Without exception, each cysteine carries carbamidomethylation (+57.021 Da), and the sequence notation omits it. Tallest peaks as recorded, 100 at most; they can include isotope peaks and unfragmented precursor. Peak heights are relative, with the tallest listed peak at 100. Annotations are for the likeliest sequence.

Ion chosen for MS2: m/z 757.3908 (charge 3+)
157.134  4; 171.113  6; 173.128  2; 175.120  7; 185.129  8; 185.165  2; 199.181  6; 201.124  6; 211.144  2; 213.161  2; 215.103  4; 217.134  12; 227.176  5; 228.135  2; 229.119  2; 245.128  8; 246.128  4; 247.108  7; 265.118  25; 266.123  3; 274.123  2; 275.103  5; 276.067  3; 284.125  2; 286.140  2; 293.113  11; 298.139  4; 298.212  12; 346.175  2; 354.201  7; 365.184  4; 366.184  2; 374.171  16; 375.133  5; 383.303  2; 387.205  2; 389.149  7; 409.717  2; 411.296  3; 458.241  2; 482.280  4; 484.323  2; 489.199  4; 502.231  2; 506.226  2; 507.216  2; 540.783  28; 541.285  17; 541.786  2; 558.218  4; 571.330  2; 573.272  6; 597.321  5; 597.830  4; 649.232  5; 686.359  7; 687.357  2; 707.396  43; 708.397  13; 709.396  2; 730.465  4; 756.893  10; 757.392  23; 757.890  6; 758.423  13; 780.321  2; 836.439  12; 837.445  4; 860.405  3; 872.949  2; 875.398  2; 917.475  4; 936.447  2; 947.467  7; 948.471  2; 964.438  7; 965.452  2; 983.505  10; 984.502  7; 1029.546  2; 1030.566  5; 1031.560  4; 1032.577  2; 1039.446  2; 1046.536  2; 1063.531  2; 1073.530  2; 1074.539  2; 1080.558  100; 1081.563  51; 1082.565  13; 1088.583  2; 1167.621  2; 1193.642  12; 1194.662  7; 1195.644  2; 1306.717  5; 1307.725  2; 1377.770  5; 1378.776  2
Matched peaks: none
Sequences that fit: no peptide assigned
Precursor neutral mass: 2269.151 Da

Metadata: The specimen is from Methylocystis hydrogenophila. Conditions of this sample: strain: SC2; material: cells. The digestion used trypsin. Which instrument? Q Exactive.